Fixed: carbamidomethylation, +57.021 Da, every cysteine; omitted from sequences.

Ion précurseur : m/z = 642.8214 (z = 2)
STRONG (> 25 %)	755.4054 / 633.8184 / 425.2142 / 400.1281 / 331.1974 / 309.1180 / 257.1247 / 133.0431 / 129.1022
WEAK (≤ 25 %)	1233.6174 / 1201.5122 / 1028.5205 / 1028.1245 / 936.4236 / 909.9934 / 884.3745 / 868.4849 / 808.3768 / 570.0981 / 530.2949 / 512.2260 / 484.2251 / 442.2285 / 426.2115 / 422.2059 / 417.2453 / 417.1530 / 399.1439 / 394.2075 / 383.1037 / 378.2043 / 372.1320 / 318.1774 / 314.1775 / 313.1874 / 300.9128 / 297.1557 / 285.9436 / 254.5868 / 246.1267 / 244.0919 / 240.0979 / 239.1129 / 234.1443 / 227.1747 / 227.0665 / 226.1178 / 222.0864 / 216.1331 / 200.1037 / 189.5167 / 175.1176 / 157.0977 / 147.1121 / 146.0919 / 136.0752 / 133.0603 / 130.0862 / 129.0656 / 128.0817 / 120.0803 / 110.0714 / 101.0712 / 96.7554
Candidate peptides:
  QQCLPQAQPSK, probability 0.99
Mods: only the fixed ones | Molecular formula: C53H89N17O18S | Cleavages seen: 7 of 10 | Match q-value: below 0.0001 | From protein: CCHC-type domain-containing protein (TRIADDRAFT_55062, B3RQP2) | Residues: 83-93 | Residues the ladder does not order: P5-Q6, A7-Q8
Peaks accounted for:
y7: 755.4054
y3: 331.1974
b3-NH3: 400.1281
immonium C(cam): 133.0431
p-H2O 2+: 633.8184
y1-H2O: 129.1022
int. PQAQ: 425.2142
b2: 257.1247
b2-NH3: 240.0979
y1: 147.1121
b2-H2O: 239.1129
a1: 101.0712
int. PQ: 226.1178
b4-H2O: 512.2260
y8: 868.4849
b3-H2O: 399.1439
b8-H2O: 936.4236
y2: 234.1443
y1-NH3: 130.0862
b3: 417.1530
y9: 1028.5205
int. PQA: 297.1557
y2-H2O: 216.1331
y4-NH3: 442.2285
y5: 530.2949
b7-H2O: 808.3768
y7 2+: 378.2043
y3-H2O: 313.1874
int. QA: 200.1037

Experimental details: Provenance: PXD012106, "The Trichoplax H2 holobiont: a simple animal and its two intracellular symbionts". Source species: Trichoplax sp. H2. Digest: trypsin. MS2 spectra: HCD, acquired on Q Exactive.